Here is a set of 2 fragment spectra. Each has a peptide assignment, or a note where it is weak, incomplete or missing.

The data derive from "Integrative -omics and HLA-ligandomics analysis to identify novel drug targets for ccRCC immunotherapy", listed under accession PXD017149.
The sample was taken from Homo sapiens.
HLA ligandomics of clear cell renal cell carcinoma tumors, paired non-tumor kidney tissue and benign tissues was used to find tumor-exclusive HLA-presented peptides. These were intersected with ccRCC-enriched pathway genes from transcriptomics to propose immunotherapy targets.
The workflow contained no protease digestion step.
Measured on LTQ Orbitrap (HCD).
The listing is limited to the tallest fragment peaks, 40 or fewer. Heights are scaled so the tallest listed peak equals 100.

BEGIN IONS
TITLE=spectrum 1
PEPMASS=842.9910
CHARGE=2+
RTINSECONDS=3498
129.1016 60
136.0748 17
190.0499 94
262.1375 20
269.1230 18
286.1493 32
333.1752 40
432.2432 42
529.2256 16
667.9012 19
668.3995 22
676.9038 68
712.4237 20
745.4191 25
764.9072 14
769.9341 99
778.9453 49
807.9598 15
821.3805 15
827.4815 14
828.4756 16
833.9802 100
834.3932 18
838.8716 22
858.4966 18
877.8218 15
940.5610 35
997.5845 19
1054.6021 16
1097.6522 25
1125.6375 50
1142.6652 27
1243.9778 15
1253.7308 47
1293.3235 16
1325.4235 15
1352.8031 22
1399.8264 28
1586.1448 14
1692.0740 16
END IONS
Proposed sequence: ERPFLAILGGAKVADK (high, 98%)
Peak assignments: 129.10 y1-H2O; 262.14 y2; 269.12 b2-NH3; 286.15 b2; 333.18 y3; 432.24 y4; 667.90 b13-H2O²⁺; 668.40 b13-NH3²⁺; 676.90 b13²⁺; 712.42 b14²⁺; 745.42 y8; 769.93 b15²⁺; 827.48 b7; 833.98 prec-H2O²⁺; 858.50 y9; 940.56 b8; 997.58 b9; 1054.60 b10; 1097.65 a11; 1125.64 b11; 1253.73 b12; 1352.80 b13; 1399.83 y14

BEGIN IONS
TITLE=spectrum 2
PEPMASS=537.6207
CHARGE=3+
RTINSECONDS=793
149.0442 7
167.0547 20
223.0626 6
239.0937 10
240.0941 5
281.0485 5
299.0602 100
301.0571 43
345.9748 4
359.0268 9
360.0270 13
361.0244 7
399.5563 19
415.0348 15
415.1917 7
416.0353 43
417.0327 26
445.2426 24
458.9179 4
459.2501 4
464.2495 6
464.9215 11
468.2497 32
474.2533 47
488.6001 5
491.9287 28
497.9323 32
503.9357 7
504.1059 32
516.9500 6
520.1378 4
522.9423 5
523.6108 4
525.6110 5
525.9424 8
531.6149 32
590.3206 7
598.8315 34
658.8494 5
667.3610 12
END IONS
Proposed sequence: RRTLRVQGNDHSAT (low, 60%); something else (low, 40%)
Peak assignments: 415.19 y4; 531.61 prec-H2O³⁺; 590.32 b10-NH3²⁺; 598.83 b10²⁺; 658.85 b11-NH3²⁺; 667.36 b11²⁺